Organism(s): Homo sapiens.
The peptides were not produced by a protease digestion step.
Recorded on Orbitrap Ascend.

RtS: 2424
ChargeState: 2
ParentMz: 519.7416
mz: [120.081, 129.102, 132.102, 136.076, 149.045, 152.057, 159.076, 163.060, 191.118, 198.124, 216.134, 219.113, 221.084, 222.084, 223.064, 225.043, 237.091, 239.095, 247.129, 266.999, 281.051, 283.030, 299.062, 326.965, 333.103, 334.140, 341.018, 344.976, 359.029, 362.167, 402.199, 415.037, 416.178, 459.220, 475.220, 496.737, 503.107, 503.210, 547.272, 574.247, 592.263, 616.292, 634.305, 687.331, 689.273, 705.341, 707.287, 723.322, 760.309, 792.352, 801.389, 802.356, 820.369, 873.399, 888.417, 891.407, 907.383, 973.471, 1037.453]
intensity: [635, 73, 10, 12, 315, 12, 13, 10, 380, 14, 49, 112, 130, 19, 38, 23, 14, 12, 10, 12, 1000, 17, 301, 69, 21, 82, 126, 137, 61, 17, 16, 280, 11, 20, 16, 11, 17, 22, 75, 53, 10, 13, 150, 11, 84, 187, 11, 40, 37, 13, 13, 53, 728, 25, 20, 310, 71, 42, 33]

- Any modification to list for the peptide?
  No, none.

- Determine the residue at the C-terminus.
  Leucine or isoleucine [L/I].

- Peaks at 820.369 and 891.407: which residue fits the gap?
  A difference of 71.038 is observed; it matches alanine (A), residue mass 71.037.

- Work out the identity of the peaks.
  y1+ +L	132.102
y2+ +D	247.129
y5+ +KGD	547.272
y6+ +S	634.305
y7+ +A	705.341
y8+ +D	820.369
y9+ +A	891.407
b2+ +FA	219.113
b3+ +D	334.140
b8+	792.352
b9+ +D	907.383
y6-H2O+	616.292
y7-H2O+	687.331
y8-H2O+	802.356
y9-H2O+	873.399
a2+	191.118
int(AS)	159.076
int(SK-H2O)	198.124
int(SK)	216.134
int(DASK)	402.199
int(KGDD)	416.178
Imm-F	120.081

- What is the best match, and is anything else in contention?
  FADASKGDDL (confidence 99%)

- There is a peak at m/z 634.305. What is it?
  The ion at m/z 634.305 is y6+, corresponding to the last 6 residues (SKGDDL), charge 1+.

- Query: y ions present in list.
  y1, y2, y5, y6, y7, y8 and y9.

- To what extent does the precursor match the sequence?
  m/z (calc) = 519.7406; error = +2.0 ppm.

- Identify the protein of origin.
  Eukaryotic translation initiation factor 1 (EIF1, P41567), residues 13 to 22.